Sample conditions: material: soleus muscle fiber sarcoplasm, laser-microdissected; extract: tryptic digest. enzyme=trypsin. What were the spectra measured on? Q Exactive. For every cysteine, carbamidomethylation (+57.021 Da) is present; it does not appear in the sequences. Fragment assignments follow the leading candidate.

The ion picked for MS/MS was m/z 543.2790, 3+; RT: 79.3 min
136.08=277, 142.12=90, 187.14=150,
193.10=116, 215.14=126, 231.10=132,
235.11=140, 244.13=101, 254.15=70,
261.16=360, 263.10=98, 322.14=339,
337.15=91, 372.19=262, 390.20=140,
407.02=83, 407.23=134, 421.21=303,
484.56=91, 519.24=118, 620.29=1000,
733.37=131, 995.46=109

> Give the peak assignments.
m/z 261.16: y2+ +NK
m/z 390.20: y3+ +E
m/z 519.24: y4+ +E
m/z 620.29: y5+ +T
m/z 733.37: y6+ +L
m/z 995.46: y8+ +DF
m/z 215.14: b2+ +IT
m/z 244.13: y2-NH3+
m/z 372.19: y3-H2O+
m/z 254.15: b3-H2O+
m/z 187.14: a2+
m/z 231.10: int TE
m/z 235.11: int DF-CO
m/z 263.10: int DF
m/z 322.14: int TGY
m/z 421.21: int TGYV
m/z 136.08: immonium Y

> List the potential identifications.
ITGYVVDFLTEENK
Assignment confidence: 0.99
Alternative assignments: none in contention

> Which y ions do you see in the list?
y2, y3, y4, y5, y6 and y8.